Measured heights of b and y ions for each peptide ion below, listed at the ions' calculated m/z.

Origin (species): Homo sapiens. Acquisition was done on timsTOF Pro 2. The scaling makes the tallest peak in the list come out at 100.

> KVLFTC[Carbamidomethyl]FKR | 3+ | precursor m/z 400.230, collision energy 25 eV
	303.214 53% "y2"
	305.660 25% "y4++"
	356.184 31% "y5++"
	429.718 22% "y6++"
	450.282 75% "y3"
	589.371 63% "b5"
	610.313 19% "y4"
	711.361 100% "y5"
	858.429 39% "y6"
	971.513 8% "y7"

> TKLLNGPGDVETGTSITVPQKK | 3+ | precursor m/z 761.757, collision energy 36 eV
	456.318 23% "b4"
	500.319 24% "y4"
	529.814 31% "y10++"
	570.361 40% "b5"
	599.388 29% "y5"
	627.382 11% "b6"
	692.359 47% "b14++"
	694.393 12% "y13++"
	700.435 69% "y6"
	735.875 51% "b15++"
	857.455 31% "y17++"
	896.484 62% "b9"
	900.551 31% "y8"
	914.476 100% "y18++"
	995.552 27% "b10"
	1027.560 11% "y20++"
	1058.620 11% "y10"
	1124.595 24% "b11"
	1159.668 27% "y11"
	1288.711 26% "y12"

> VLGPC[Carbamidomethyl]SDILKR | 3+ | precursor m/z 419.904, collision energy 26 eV
	303.214 45% "y2"
	446.239 100% "y7++"
	494.766 52% "y8++"
	523.277 61% "y9++"
	529.382 18% "y4"
	644.409 66% "y5"
	731.441 20% "y6"
	891.472 70% "y7"

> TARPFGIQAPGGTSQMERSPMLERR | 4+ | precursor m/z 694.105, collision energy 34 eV
	287.177 22% "y4++"
	315.672 23% "b6++"
	329.193 12% "b3"
	372.214 46% "b7++"
	436.243 100% "b8++"
	471.761 30% "b9++"
	520.288 48% "b10++"
	573.314 25% "b5"
	630.336 34% "b6"
	743.420 40% "b7"
	760.377 11% "y12++"
	867.922 40% "y15++"
	871.478 41% "b8"
	916.449 63% "y16++"
	942.516 33% "b9"
	951.967 14% "y17++"
	1223.110 31% "y22++"
	1300.147 12% "b24++"

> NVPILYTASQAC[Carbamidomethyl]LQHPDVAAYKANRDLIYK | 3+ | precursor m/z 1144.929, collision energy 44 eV
	310.176 100% "y2"
	311.171 34% "b3"
	537.340 24% "b5"
	992.552 27% "y8"
	1087.578 78% "b10"
	1173.605 76% "y20++"
	1281.150 51% "y22++"
	1448.724 51% "y25++"
	1449.222 56% "b26++"

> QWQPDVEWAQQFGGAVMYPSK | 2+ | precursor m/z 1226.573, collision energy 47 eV
	315.145 46% "b2"
	331.198 44% "y3"
	443.204 100% "b3"
	494.261 50% "y4"
	655.283 46% "b5"
	724.370 22% "y6"
	883.394 78% "b7"
	909.450 46% "y9"
	1056.518 22% "y10"

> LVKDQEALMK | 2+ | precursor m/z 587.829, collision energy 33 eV
	278.153 81% "y2"
	391.237 29% "y3"
	456.282 41% "b4"
	462.274 16% "y4"
	591.317 100% "y5"
	713.383 15% "b6"
	719.376 38% "y6"
	784.420 48% "b7"
	834.403 72% "y7"
	897.504 19% "b8"
	962.498 30% "y8"
	1028.544 39% "b9"

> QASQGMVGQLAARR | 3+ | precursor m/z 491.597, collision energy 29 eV
	287.135 19% "b3"
	386.233 80% "y7++"
	435.767 93% "y8++"
	473.294 20% "y4"
	501.287 64% "y9++"
	529.798 100% "y10++"
	586.378 36% "y5"
	593.827 22% "y11++"
	637.343 88% "y12++"
	672.862 97% "y13++"
	771.458 63% "y7"
	870.527 76% "y8"
	1058.589 37% "y10"

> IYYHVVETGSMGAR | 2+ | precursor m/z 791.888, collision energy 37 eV
	440.218 18% "b3"
	521.250 95% "y5"
	577.277 95% "b4"
	578.271 46% "y6"
	676.345 55% "b5"
	679.319 36% "y7"
	775.414 45% "b6"
	808.362 41% "y8"
	907.430 100% "y9"
	1006.499 39% "y10"
	1143.557 59% "y11"
	1306.621 20% "y12"